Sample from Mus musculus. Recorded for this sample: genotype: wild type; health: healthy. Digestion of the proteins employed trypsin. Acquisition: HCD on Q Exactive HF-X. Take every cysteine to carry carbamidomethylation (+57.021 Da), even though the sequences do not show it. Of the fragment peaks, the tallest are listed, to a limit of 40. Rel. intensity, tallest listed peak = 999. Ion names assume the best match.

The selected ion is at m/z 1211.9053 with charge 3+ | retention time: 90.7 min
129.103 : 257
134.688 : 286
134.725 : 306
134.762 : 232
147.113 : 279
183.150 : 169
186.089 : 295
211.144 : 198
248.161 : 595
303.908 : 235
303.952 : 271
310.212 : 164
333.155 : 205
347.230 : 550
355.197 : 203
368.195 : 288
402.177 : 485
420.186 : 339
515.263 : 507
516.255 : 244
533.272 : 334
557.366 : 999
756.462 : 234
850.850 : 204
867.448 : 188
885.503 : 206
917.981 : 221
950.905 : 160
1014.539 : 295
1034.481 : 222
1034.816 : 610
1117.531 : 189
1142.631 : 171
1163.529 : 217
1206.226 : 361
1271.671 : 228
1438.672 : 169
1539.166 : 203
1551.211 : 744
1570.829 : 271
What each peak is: 147.113: y1; 248.161: y2; 347.230: y3; 557.366: y5; 756.462: y7; 885.503: y8; 1014.539: y9; 1142.631: y10; 1271.671: y11; 1570.829: y14; 867.448: y15²⁺; 917.981: y16²⁺; 1551.211: y26²⁺; 186.089: b2; 333.155: b3; 420.186: b4; 533.272: b5; 850.850: b14²⁺; 950.905: b16²⁺; 1539.166: b26²⁺; 129.103: y1-H2O; 402.177: b4-H2O; 515.263: b5-H2O; 1206.226: parent-NH3³⁺; 183.150: internal-LP-CO; 211.144: internal-LP; 310.212: internal-PIV; 355.197: internal-PEK
Match: ANFSLPEKCDYMDEVTYGELEKEEAQPIVTK
How sure: firm, 99%
PTMs: only the fixed ones | Molecular formula: C159H245N37O56S2 | Calculated monoisotopic mass: 3632.6902 Da | Intensity explained: 73% | Bonds covered: 17 of 30 | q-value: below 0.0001 | Protein: Heterogeneous nuclear ribonucleoprotein U-like protein 2 (Hnrnpul2, Q00PI9) | Position in protein: 592-622 | Protein's organism: Mus musculus | Order taken from the database: A1-N2, P6-E14, G18-L20, A25-Q26, P27-I28